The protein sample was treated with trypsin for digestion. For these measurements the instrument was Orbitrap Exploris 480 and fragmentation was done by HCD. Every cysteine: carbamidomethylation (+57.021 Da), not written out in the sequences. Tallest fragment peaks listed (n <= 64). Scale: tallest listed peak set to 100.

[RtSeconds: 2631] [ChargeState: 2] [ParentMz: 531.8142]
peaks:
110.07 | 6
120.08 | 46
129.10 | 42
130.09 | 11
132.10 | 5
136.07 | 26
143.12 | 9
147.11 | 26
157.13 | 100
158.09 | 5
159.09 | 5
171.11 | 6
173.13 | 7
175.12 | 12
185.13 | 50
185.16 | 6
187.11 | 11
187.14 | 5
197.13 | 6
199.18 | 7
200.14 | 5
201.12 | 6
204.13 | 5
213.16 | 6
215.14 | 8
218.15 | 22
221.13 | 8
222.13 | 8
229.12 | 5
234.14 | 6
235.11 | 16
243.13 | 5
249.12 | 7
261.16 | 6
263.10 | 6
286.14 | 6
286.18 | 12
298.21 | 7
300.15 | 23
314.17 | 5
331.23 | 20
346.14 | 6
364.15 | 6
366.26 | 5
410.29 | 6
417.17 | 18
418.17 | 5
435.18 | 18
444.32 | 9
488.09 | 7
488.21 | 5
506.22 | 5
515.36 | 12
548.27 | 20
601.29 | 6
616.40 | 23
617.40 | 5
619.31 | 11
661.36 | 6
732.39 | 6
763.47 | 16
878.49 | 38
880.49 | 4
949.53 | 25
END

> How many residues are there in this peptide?
A total of 10 residues.

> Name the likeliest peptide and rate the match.
LADFTALLAK (firm)

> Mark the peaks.
120.08	immonium F
129.10	y1-H2O
130.09	y1-NH3
147.11	y1
157.13	a2
185.13	b2
200.14	y2-H2O
201.12	y2-NH3
218.15	y2
221.13	int FT-CO
235.11	int DF-CO
249.12	int FT
263.10	int DF
286.18	int TAL
298.21	int ALL
300.15	b3
331.23	y3
346.14	int DFT-H2O
364.15	int DFT
435.18	int ADFT
444.32	y4
515.36	y5
548.27	b5
601.29	b6-H2O
616.40	y6
619.31	b6
732.39	b7
763.47	y7
878.49	y8
949.53	y9

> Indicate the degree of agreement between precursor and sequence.
Taking 531.8133 as the calculated m/z, the error equals +1.6 ppm.

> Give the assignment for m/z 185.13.
Assignment for m/z 185.13: b2, i.e. the first 2 residues (LA), charge 1+.